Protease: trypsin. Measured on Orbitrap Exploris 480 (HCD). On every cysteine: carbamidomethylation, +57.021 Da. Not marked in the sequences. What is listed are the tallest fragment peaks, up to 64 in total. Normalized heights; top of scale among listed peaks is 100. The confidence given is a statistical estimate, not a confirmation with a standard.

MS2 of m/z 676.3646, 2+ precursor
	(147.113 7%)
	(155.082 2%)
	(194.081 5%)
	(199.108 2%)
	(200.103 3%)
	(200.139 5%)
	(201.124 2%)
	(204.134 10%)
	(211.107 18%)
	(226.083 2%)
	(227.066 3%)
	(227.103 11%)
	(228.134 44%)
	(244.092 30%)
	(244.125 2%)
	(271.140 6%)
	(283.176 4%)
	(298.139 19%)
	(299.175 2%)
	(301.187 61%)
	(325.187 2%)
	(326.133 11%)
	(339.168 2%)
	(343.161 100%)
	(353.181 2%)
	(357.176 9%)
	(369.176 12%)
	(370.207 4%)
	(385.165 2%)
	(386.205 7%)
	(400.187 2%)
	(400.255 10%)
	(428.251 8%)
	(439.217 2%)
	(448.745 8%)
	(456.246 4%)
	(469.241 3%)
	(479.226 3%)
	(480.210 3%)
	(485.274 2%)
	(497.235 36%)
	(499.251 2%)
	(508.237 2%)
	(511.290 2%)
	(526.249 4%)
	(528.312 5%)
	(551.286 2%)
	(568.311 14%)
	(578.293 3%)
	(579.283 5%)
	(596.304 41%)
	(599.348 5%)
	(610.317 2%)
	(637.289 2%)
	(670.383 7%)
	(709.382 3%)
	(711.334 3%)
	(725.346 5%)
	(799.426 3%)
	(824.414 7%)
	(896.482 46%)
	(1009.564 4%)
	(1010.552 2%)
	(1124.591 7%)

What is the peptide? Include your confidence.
{"VQDLPEAAQVPGK": 0.99}

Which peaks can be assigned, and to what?
343.16 b3+, 301.19 y3+, 896.48 y9+, 228.13 b2+, 596.30 internal PEAAQV, 497.24 internal PEAAQ, 244.09 internal QD, 298.14 internal PEA, 211.11 b2-NH3+, 369.18 internal PEAA, 326.13 b3-NH3+, 227.10 internal PE, 204.13 y2+, 400.26 y4+, 357.18 internal QDL, 448.75 y9++, 428.25 a4+, 1124.59 y11+, 147.11 y1+, 824.41 b8+, 670.38 y7+, 271.14 internal AAQ, 599.35 y6+, 528.31 y5+, 200.14 a2+, 456.25 b4+, 370.21 internal AAQV, 1009.56 y10+, 283.18 y3-H2O+, 799.43 y8+, 200.10 internal AQ, 199.11 internal PE-CO, 155.08 internal PG, 511.29 y5-NH3+, 439.22 b4-NH3+, 325.19 internal QVP

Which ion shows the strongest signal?
The annotation at m/z 343.161 is b3+, which stands for the first 3 residues (VQD), charge 1+.